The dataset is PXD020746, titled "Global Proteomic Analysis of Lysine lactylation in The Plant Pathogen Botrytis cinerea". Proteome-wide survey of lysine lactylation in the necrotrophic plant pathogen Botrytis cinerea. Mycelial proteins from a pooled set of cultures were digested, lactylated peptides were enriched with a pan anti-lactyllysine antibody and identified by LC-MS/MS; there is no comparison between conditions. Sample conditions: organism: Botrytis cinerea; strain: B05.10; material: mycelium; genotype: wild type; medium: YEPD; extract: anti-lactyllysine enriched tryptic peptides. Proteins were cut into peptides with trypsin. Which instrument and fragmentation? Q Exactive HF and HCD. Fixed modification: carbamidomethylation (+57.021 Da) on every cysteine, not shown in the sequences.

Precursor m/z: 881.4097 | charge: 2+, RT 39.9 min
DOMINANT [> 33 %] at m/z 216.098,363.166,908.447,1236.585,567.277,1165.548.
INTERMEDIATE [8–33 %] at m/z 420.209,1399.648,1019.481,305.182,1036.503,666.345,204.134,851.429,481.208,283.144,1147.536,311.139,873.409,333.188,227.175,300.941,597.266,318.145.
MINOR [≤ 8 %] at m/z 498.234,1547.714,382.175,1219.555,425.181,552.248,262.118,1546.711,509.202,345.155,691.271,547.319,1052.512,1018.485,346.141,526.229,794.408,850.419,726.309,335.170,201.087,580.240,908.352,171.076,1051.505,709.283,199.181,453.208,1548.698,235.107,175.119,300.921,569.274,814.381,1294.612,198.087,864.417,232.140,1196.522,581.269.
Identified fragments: y2 at 204.134, y3 at 305.182, y4 at 420.209, y5 at 567.277, y6 at 666.345, y7 at 794.408, y8 at 851.429, y9 at 908.447, y10 at 1036.503, y11 at 1165.548, y12 at 1236.585, y13 at 1399.648, y14 at 1546.711, b2 at 216.098, b3 at 363.166, b4 at 526.229, b5 at 597.266, b6 at 726.309, y10-H2O at 1018.485, y10-NH3 at 1019.481, y11-H2O at 1147.536, y12-NH3 at 1219.555, b2-H2O at 198.087, b3-H2O at 345.155, b3-NH3 at 346.141, b4-NH3 at 509.202, b5-NH3 at 580.240, b6-NH3 at 709.283, a3 at 335.170, a4 at 498.234, a5 at 569.274, int AE at 201.087, int YA at 235.107, int NF at 262.118, int FY-CO at 283.144, int FY at 311.139, int FYA at 382.175, int NFY at 425.181, y14 M+1 at 1547.714
Proposed peptide: TNFYAEQGGQVFDTGK (99%)
PTMs: none | Calculated monoisotopic mass: 1760.8006 Da | Intensity explained: 83% | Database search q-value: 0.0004 | Observed mass: 1760.805 Da